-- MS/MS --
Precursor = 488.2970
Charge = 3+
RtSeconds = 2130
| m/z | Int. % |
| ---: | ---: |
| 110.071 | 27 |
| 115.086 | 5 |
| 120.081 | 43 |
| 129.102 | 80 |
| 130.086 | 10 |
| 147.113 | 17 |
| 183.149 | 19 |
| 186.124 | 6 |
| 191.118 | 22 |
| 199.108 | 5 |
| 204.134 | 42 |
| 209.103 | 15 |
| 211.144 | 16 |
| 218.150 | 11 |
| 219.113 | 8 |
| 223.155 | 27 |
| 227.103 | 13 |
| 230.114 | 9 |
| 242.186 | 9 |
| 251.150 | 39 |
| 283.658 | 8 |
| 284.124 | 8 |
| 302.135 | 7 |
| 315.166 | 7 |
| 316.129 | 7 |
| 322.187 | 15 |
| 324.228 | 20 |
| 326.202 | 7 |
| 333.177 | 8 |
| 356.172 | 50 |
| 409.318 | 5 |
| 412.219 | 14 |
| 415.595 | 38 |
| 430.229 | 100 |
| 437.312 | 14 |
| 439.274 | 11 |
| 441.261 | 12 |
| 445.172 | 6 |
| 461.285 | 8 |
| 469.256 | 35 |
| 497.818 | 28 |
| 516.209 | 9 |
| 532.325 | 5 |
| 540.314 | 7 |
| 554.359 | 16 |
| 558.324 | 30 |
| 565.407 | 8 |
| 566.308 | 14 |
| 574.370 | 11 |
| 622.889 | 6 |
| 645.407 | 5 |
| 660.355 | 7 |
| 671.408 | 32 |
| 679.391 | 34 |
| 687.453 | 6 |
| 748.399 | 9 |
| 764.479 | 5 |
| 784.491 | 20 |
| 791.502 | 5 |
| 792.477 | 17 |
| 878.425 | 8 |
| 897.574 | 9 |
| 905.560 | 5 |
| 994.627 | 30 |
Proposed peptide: FAHLPLLLKPEGK - 99%
Molecular formula: C71H115N17O16 | Precursor mass error: -1.1 ppm | Matched intensity: 89% | Backbone bonds with an ion: 12 of 12 | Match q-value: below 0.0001 | Organism: Prevotella intermedia | Observed mass: 1461.869 Da | Order not fixed by the main ion series: none
Explained peaks: {"y4": 430.229, "y1-H2O": 129.102, "b3": 356.172, "immonium F": 120.081, "y2": 204.134, "int HL": 251.150, "y11+++": 415.595, "b4": 469.256, "b6": 679.391, "y6": 671.408, "y9": 994.627, "y5": 558.324, "y9++": 497.818, "immonium H": 110.071, "int HL-CO": 223.155, "a2": 191.118, "y7": 784.491, "int LPL": 324.228, "int LP-CO": 183.149, "b7": 792.477, "y1": 147.113, "int LP": 211.144, "y10++": 554.359, "int AH": 209.103, "int AHL": 322.187, "y4-H2O": 412.219, "int LPLL": 437.312, "b5": 566.308, "int PE": 227.103, "a4": 441.261, "y12+++": 439.274, "y1-NH3": 130.086, "int LK": 242.186, "y8": 897.574, "int PEG": 284.124, "int HLPL": 461.285, "y3": 333.177, "int PLLLK": 565.407, "b2": 219.113, "b5++": 283.658, "y3-H2O": 315.166, "y5-H2O": 540.314, "y11++": 622.889, "y2-H2O": 186.124, "int PE-CO": 199.108, "a7": 764.479, "b8": 905.560}

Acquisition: Sample species: Prevotella intermedia ATCC 25611 = DSM 20706. Sample details: strain: ATCC 25611; medium: brain-heart infusion and tryptic soy broth with hemin, vitamin K and cysteine; time: 24 h growth. enzyme=trypsin. Spectra were acquired on Orbitrap Fusion Lumos.